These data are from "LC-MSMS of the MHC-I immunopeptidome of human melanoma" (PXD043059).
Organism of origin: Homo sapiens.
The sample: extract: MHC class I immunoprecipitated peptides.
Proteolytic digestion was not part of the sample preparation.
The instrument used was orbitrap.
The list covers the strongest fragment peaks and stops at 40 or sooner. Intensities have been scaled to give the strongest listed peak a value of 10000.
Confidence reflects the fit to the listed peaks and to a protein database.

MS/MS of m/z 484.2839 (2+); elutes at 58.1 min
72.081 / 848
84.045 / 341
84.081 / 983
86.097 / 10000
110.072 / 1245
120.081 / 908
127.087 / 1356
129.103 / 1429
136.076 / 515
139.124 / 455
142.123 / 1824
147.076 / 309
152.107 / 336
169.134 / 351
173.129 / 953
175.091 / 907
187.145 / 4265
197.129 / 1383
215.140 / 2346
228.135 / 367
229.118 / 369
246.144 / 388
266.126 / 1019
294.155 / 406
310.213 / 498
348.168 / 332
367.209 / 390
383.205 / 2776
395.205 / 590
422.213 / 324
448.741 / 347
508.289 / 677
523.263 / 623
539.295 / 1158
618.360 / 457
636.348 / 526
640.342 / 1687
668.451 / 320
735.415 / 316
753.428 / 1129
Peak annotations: 246.144 [y_2] | 383.205 [y_3] | 539.295 [y_5] | 640.342 [y_6] | 753.428 [y_7] | 215.140 [b_2] | 228.135 [y_2-H2O] | 229.118 [y_2-NH3] | 735.415 [y_7-H2O] | 197.129 [b_2-H2O] | 310.213 [b_3-H2O] | 187.145 [a_2] | 266.126 [internal-HQ] | 294.155 [internal-GVH] | 395.205 [internal-TGVH] | 422.213 [internal-GVHQ] | 72.081 [V immonium] | 84.045 [Q-NH3 immonium] | 86.097 [L/I immonium] | 110.072 [H immonium]
Top hit: ITLTGVHQV (confidence 99%)
Modifications: none
Chemical formula: C43H74N12O13
Calculated mass: 966.5498 Da
Share of listed intensity explained: 69%
Bond coverage: 5 of 8
Source protein: Calcyclin-binding protein (CACYBP, Q9HB71)
Species: Homo sapiens
Neutral mass: 966.553 Da